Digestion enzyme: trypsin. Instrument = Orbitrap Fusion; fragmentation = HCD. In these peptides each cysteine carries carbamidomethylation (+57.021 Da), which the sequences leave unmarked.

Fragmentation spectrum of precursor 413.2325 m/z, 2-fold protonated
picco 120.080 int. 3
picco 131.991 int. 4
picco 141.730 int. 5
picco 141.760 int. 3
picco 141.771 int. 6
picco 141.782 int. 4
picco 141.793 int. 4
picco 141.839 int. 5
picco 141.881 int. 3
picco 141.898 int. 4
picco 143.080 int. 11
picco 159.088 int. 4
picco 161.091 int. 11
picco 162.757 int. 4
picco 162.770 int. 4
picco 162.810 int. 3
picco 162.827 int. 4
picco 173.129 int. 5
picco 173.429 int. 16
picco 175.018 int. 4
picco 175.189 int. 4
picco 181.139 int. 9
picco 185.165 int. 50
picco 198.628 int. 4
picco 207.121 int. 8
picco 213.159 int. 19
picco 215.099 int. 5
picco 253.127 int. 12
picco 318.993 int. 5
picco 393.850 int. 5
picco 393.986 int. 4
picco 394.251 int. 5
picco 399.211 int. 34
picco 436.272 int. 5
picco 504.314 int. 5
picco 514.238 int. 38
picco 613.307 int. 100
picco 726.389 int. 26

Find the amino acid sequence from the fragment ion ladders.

The precursor ion (m/z 413.2325, charge 2+) has a neutral mass of 824.450 Da.

y ladder, starting at 19.018 for water plus a proton, read from the C-terminus:
y1 181.139: +162.121 = R(+6.02)
y3 399.211: +218.072 = perhaps A + M(+15.99), or M + S (order unknown)
y4 514.238: +115.027 = D
y5 613.307: +99.069 = V
y6 726.389: +113.082 = L/I
Remaining mass between the last y ion and MH+: 99.07 = V

These singly charged ions give only part of the sequence: VLVD<218.072>R[+6.0201]. L = Leu or Ile.

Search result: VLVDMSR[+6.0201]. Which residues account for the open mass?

- MS: calculated 218.073, observed 218.072
Whole peptide: calculated 824.452 Da, measured 824.450.

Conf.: near certain
Ion assignments:
ion	m/z
y1	181.139
y3	399.211
y4	514.238
y5	613.307
y6	726.389
b2	213.159
a2	185.165